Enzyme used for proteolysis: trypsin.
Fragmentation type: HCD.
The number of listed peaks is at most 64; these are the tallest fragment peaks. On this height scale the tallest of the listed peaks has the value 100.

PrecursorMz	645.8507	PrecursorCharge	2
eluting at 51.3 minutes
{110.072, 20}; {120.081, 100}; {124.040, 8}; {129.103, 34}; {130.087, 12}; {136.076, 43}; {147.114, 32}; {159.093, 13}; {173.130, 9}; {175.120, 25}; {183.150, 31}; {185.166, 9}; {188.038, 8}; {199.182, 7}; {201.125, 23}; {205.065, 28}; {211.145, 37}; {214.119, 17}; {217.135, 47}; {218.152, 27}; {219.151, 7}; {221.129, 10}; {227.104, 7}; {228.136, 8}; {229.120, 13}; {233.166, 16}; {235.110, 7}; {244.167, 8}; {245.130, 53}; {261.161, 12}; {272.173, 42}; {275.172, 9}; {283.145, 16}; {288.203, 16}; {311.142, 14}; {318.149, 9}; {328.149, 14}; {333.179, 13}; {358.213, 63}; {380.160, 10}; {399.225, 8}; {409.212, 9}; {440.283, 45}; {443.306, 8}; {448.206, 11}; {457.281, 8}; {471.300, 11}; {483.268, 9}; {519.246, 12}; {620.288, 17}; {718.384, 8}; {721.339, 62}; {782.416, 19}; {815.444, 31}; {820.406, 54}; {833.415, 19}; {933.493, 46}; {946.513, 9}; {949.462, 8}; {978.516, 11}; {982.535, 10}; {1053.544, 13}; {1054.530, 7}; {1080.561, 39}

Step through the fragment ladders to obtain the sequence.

The uncharged mass of the precursor at m/z 645.8507 (2+) is 1289.687 Da.

y series, C-terminal residue first, counted from water plus a proton (19.018):
y1 147.114: +128.096 = K
y2 218.152: +71.038 = A
y3 333.179: +115.027 = D
y4 448.206: +115.027 = D
y5 519.246: +71.040 = A
y6 620.288: +101.042 = T
y7 721.339: +101.051 = T
y8 820.406: +99.067 = V
y9 933.493: +113.087 = L/I
y10 1080.561: +147.068 = F
Interval from the last y ion to the full peptide (MH+): 210.13 = a gap consistent with L/I + P

b ladder, starting at 1.007 for a proton, read from the N-terminus:
b2 211.145: +210.138 = a gap consistent with L/I + P
b3 358.213: +147.068 = F
b4 471.300: +113.087 = L/I

What the steps support is [210.138 Da]FLVTTADDAK; they leave the rest open. Each L may be isoleucine.

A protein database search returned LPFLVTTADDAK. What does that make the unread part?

LP accounts for the 210.138 gap (calc. 210.137).
The peptide's calculated mass is 1289.687 Da.

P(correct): 99%
Fragment matches: 120.08 -> F immonium | 129.10 -> y1-18 | 130.09 -> y1-17 | 147.11 -> y1 | 183.15 -> a2 | 201.13 -> y2-17 | 211.15 -> b2 | 217.14 -> int PF-28 | 218.15 -> y2 | 233.17 -> int FL-28 | 245.13 -> int PF | 261.16 -> int FL | 333.18 -> y3 | 358.21 -> b3 | 443.31 -> a4 | 448.21 -> y4 | 457.28 -> int PFLV | 471.30 -> b4 | 519.25 -> y5 | 620.29 -> y6 | 721.34 -> y7 | 820.41 -> y8 | 933.49 -> y9 | 1080.56 -> y10